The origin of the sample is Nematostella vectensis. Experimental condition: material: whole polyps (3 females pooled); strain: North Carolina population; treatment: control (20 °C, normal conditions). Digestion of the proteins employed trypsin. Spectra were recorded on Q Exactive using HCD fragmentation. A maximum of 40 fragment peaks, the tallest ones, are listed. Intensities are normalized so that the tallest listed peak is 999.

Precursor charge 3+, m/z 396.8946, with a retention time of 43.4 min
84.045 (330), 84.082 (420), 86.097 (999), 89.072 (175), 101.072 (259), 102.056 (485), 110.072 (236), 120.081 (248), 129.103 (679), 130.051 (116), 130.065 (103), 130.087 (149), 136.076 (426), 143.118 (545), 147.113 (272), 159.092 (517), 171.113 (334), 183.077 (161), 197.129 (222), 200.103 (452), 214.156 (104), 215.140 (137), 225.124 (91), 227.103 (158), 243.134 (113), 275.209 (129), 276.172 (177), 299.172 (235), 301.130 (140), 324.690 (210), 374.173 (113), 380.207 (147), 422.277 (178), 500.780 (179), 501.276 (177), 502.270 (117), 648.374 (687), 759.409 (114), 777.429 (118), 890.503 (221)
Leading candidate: VAQLEPEFKK
Match confidence: 99%
Runners-up: none
Modified residues: none | Formula: C55H89N13O16 | Precursor error: +5.8 ppm | Matched intensity: 77% | Cleavages seen: 6 of 9 | From protein: Thioredoxin domain-containing protein (NEMVEDRAFT_v1g234225, A7RMT9) | Position in protein: 51-60 | Organism: Nematostella vectensis | Precursor neutral mass: 1187.662 Da
Fragment assignments:
mz,ion
147.11,y1+
275.21,y2+
422.28,y3+
648.37,y5+
324.69,y5++
890.50,y7+
171.11,b2+
299.17,b3+
129.10,y1-H2O+
130.09,y1-NH3+
759.41,y6-H2O+
380.21,y6-H2O++
500.78,y8-H2O++
143.12,a2+
200.10,internal AQ
215.14,internal LE-CO
225.12,internal LE-H2O
227.10,internal EP
243.13,internal LE
276.17,internal FK
374.17,internal PEF
502.27,internal PEFK
84.05,immonium E-H2O
84.08,immonium K-NH3
86.10,immonium L/I
101.07,immonium Q
102.06,immonium E
120.08,immonium F